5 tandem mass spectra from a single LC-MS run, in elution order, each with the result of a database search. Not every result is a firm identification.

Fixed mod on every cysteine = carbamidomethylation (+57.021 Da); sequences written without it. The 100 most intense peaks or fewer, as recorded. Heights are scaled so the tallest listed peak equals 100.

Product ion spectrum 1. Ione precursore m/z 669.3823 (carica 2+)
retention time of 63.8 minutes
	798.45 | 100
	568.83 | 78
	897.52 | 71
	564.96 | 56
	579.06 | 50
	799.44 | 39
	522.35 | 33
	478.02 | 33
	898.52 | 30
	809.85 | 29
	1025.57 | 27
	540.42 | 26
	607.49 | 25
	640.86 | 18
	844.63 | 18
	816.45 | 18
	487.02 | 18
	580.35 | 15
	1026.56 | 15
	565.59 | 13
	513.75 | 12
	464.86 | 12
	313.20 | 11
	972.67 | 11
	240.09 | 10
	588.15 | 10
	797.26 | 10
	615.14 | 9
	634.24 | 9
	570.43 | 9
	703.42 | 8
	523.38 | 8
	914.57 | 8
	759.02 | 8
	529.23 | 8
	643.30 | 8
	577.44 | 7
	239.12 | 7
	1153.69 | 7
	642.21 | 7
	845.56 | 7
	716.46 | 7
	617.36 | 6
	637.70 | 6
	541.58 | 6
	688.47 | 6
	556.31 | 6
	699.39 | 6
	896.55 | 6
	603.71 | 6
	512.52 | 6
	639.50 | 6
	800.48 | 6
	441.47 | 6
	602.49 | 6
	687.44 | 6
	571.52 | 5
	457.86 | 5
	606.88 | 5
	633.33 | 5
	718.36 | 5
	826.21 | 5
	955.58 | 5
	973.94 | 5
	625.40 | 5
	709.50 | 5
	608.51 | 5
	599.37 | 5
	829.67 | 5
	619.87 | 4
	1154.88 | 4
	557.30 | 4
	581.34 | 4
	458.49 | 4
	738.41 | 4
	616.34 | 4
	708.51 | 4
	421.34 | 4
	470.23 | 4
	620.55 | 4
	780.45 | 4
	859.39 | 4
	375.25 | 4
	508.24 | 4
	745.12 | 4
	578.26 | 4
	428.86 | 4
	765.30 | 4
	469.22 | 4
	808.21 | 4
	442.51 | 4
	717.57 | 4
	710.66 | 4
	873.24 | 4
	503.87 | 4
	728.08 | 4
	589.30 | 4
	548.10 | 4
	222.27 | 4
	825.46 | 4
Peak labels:
m/z 313.20: b3
m/z 522.35: b5-H2O or b9^2
m/z 540.42: b5
m/z 541.58: b5 13C
m/z 579.06: b10^2
m/z 580.35: y4
m/z 581.34: y4 13C
m/z 634.24: y10^2 or y5-NH3
m/z 687.44: b6
m/z 780.45: y6-H2O
m/z 798.45: y6
m/z 799.44: y6 13C
m/z 896.55: b8-H2O
m/z 897.52: y7
m/z 898.52: y7 13C
m/z 914.57: b8
m/z 1025.57: y8
m/z 1153.69: y9
m/z 1154.88: y9 13C
Peptide candidates: {"AIQKVFARQ(+0.98)IY": "95%"}

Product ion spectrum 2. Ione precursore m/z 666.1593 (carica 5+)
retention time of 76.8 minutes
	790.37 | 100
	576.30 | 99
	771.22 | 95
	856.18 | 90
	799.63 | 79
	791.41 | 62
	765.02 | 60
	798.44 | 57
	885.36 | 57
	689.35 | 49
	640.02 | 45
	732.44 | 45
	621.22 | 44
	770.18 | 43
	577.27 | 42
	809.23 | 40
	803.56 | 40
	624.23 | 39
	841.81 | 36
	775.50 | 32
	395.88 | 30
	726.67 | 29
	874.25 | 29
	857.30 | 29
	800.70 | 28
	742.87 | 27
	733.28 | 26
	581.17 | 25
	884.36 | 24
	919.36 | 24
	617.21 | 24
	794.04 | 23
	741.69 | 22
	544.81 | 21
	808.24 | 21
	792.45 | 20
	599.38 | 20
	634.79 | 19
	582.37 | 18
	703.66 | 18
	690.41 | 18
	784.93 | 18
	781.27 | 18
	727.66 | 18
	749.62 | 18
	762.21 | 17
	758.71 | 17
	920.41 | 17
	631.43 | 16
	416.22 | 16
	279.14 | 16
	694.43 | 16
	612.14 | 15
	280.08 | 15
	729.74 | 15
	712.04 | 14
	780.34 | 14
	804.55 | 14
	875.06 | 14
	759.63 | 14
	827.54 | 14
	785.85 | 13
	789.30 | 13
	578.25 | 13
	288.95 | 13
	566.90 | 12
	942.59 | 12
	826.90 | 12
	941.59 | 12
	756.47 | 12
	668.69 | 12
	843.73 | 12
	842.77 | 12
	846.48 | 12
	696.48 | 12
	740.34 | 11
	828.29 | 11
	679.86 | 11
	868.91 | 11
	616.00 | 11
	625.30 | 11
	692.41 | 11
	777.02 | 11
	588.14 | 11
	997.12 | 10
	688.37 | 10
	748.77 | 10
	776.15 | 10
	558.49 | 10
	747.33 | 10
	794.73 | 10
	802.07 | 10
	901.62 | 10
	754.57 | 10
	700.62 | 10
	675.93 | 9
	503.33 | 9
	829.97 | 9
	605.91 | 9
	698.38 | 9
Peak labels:
m/z 395.88: y6^2
m/z 416.22: y3
m/z 576.30: y4
m/z 577.27: y4 13C
m/z 689.35: y5
m/z 690.41: y5 13C
m/z 790.37: y6
m/z 791.41: y6 13C
m/z 799.63: b14^2
m/z 803.56: b22^3
m/z 809.23: y14^2
m/z 856.18: b15^2
m/z 919.36: y7
m/z 920.41: y7 13C
m/z 997.12: b18^2
Peptide candidates: {"DIPAVNRRTSIICTIGPKSN(+0.98)NVETLCKLR": "65%", "DIPAVNRRTSIICTIGPKSNN(+0.98)VETLCKLR": "20%", "DIPAVNRRTSIICTIGPKSNNVETLCKLR(+0.98)": "5%"}

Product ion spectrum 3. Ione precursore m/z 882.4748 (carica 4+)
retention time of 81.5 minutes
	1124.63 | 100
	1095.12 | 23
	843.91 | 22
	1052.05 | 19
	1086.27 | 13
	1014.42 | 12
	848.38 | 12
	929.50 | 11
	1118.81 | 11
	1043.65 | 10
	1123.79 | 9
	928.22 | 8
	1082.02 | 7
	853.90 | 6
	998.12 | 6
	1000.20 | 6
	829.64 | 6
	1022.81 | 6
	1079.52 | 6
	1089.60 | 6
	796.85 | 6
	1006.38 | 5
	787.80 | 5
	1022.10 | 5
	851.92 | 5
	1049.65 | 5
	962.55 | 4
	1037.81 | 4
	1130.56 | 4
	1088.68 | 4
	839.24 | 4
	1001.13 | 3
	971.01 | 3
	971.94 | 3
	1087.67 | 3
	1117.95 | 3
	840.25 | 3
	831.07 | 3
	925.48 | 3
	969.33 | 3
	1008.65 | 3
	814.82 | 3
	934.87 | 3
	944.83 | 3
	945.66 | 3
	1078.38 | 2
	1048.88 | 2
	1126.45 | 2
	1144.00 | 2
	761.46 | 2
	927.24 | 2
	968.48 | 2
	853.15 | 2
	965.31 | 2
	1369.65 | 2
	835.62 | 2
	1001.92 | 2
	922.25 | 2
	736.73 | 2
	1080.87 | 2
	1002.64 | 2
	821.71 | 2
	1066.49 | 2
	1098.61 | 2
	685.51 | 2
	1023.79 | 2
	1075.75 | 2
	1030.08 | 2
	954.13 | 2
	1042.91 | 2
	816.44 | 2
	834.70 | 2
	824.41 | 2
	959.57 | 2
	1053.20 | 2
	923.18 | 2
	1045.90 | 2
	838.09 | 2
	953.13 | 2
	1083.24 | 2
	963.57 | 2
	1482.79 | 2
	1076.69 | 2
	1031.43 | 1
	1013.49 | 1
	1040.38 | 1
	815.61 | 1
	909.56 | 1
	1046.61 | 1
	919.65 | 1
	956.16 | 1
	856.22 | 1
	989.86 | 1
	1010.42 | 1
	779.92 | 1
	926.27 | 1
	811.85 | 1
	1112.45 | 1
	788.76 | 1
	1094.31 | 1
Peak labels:
m/z 761.46: y6
m/z 929.50: y16^2
m/z 1022.10: y17^2
m/z 1043.65: b26^3
m/z 1052.05: y26^3
m/z 1369.65: b11
Peptide candidates: {"DKELEEIRNLEIWKAGEVVRSLRPEHNKH selected as M+2": "98%"}

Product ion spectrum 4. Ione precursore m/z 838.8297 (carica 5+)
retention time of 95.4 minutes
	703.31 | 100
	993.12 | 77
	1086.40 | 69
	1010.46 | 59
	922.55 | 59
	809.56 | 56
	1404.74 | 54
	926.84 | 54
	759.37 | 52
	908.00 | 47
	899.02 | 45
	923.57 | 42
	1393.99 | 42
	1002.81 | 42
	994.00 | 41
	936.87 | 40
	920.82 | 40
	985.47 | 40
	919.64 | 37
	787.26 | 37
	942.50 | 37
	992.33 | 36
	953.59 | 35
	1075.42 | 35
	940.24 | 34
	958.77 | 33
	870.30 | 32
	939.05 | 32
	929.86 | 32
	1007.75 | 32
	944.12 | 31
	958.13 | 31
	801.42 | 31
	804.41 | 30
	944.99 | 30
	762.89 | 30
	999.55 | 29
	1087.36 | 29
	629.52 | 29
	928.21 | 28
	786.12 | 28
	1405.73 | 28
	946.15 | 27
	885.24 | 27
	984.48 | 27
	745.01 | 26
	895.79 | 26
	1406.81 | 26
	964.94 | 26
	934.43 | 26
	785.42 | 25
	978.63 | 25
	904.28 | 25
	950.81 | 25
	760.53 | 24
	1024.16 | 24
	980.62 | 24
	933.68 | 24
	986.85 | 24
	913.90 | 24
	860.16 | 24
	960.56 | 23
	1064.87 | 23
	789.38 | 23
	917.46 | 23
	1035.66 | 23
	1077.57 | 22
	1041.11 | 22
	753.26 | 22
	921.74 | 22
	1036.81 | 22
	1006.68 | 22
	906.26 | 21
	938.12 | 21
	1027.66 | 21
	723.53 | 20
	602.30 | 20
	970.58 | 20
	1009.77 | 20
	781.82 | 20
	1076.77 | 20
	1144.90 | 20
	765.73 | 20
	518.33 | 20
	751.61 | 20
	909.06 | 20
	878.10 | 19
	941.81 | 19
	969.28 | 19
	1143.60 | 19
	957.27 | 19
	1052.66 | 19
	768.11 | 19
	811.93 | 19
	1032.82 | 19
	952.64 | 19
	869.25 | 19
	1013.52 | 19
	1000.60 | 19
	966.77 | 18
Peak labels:
m/z 518.33: y4
m/z 602.30: b6
m/z 759.37: y6
m/z 760.53: y6 13C
m/z 922.55: y7
m/z 923.57: y7 13C
m/z 985.47: b27^3
m/z 999.55: b9
m/z 1000.60: b9 13C
m/z 1010.46: y19^2
m/z 1035.66: y8
m/z 1086.40: b18^2
m/z 1404.74: y12
m/z 1405.73: y12 13C
Peptide candidates: {"DSSKAIYAYNTPEFWRQIKTAGSAVPANSLYLQKAYH selected as M+1": "85%"}

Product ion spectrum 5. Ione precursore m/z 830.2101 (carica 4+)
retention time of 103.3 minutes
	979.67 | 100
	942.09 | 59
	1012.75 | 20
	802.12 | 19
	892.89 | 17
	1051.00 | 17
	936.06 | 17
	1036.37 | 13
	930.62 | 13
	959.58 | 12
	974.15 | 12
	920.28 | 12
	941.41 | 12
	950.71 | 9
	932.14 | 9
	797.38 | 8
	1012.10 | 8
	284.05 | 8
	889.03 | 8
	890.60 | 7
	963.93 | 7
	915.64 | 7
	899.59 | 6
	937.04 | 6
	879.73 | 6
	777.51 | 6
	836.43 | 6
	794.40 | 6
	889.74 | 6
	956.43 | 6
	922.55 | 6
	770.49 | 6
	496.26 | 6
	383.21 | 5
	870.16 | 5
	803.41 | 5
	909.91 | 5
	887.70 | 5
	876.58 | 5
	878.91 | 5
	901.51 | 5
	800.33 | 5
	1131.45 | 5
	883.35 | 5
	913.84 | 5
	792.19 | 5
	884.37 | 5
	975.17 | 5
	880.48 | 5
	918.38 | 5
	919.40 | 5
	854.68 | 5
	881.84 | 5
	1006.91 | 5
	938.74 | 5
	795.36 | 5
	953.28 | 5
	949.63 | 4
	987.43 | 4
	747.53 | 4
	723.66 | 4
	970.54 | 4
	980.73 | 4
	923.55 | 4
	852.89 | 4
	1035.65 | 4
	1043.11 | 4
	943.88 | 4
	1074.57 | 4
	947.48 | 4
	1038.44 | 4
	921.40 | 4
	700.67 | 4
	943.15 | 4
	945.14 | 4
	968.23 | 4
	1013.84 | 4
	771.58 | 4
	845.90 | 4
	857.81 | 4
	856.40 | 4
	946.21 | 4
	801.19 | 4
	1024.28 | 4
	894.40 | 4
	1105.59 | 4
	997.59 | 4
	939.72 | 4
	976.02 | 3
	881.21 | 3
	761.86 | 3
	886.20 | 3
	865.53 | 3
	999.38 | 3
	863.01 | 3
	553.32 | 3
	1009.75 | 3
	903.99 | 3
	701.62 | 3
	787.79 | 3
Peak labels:
m/z 284.05: b3
m/z 383.21: b4
m/z 496.26: b5
m/z 918.38: y8
m/z 920.28: b26^3
m/z 979.67: y27^3
m/z 1051.00: y19^2
m/z 1105.59: b11
Peptide candidates: {"DPAVLGVPRSLIPNKFLGINLGKNKN(+0.98)GNEIE": "45%", "DPAVLGVPRSLIPNKFLGINLGKN(+0.98)KNGNEIE": "30%", "DPAVLGVPRSLIPN(+0.98)KFLGINLGKNKNGNEIE": "10%", "DPAVLGVPRSLIPNKFLGINLGKNKNGN(+0.98)EIE": "10%"}

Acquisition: The sample is from Schizosaccharomyces pombe OY26. The sample: strain: oy26; material: whole cell lysate; extract: in-gel digest with AspN. Digestion was done with Asp-N. Spectra were recorded on LTQ Orbitrap Elite using CID fragmentation. Low-resolution MS/MS; allow 0.5 m/z on fragment masses.